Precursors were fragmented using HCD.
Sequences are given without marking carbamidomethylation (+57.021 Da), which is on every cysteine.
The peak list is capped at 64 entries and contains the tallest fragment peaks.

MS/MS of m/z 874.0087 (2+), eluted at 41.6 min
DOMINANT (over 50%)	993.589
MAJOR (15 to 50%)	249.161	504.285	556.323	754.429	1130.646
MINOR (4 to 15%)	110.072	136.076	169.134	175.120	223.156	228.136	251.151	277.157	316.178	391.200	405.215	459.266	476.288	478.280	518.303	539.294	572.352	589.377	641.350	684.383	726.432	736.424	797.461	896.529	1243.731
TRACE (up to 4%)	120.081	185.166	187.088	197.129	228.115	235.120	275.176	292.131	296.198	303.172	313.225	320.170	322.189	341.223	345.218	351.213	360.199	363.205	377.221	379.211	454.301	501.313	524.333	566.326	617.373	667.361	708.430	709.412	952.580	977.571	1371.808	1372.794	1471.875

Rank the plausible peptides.
YIVGAIHPVIQPVGQR, firm

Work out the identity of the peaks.
y9 at 993.589; y10 at 1130.646; b5 at 504.285; y5 at 556.323; b7 at 754.429; a2 at 249.161; imm(Y) at 136.076; imm(H) at 110.072; y7 at 797.461; a7 at 726.432; a5 at 476.288; b2 at 277.157; y4 at 459.266; int(IH) at 251.151; y6 at 684.383; y1 at 175.120; a6 at 589.377; y11 at 1243.731; y8 at 896.529; int(PV-CO) at 169.134; int(VGA) at 228.136; int(IH-CO) at 223.156; b7-H2O at 736.424; y5-NH3 at 539.294; int(HP) at 235.120; y13 at 1371.808; y6-NH3 at 667.361; int(PV) at 197.129; b6 at 617.373; int(GAIH) at 379.211; y3 at 360.199; int(AIH) at 322.189

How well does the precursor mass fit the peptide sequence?
theoretical_mz=874.0043; error=+5.0 ppm.

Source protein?
Raftlin-2 (RFTN2, Q52LD8), residues 74 to 89.

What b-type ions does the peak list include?
b2, b5, b6 and b7.

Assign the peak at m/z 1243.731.
The signal at m/z 1243.731 is annotated y11: the last 11 residues (IHPVIQPVGQR), charge 1+.